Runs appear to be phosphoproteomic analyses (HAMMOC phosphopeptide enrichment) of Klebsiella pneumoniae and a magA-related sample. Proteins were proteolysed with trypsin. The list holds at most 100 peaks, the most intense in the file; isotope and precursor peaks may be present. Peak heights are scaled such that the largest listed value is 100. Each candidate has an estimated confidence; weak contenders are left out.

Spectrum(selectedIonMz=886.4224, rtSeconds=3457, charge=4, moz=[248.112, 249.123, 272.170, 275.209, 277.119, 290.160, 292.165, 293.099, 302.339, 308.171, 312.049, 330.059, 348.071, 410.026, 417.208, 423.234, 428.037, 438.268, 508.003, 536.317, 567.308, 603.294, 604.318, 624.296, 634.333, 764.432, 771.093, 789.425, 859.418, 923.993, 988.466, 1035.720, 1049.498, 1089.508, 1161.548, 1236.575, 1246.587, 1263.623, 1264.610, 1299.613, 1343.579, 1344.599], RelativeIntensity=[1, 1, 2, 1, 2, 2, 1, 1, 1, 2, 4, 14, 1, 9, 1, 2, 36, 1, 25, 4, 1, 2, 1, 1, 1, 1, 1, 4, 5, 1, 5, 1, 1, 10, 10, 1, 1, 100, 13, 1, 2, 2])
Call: IATHILDYQDEGKVEFFEGNFTEYEEYKK
Posterior probability: 0.90
Chemical formula: C163H232N36O53
Calculated mass: 3541.6565 Da
Precursor error: +1.1 ppm
Intensity explained: 12%
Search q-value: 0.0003
Precursor neutral mass: 3541.660 Da
Order not shown by the fragments: I1-H4, L6-D7, Y8-E11, G12-N20, Y24-E25
What each peak is: y2 = 275.209, b4 = 423.234, y3 = 438.268, b5 = 536.317, y4 = 567.308, b7 = 764.432, y6 = 859.418, y7 = 988.466, y8 = 1089.508, y9 = 1236.575, b11 = 1299.613